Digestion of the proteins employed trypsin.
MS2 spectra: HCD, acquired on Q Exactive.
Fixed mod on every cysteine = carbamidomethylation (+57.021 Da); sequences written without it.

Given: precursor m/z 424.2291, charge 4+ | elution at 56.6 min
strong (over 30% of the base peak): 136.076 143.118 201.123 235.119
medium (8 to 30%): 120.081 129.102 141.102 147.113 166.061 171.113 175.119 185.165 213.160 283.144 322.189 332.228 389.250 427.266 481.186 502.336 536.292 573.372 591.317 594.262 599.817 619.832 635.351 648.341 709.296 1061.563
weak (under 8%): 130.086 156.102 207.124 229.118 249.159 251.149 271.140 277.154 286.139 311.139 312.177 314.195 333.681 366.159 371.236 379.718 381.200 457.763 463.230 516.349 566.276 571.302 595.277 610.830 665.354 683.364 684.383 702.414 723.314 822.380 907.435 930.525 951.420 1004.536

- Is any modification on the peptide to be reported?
  Yes, this peptide has a diglycine remnant of ubiquitin on K13.

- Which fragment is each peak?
  147.113: y(1) +K
389.250: y(2) +K[GG]
502.336: y(3) +L
573.372: y(4) +A
702.414: y(5) +E
930.525: y(7) +DI
1061.563: y(8) +M
599.817: y(9)(2+) +H
648.341: y(10)(2+) +P
171.113: b(2) +AV
286.139: b(3) +D
129.102: y(1)-H2O
130.086: y(1)-NH3
143.118: a(2)
366.159: int. PHM
427.266: int. ALK[GG]
463.230: int. DIPH
481.186: int. PHMD
723.314: int. PHMDIE

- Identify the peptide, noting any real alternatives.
  AVDIPHMDIEALK[GG]K [0.99]

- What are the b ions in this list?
  b2 and b3.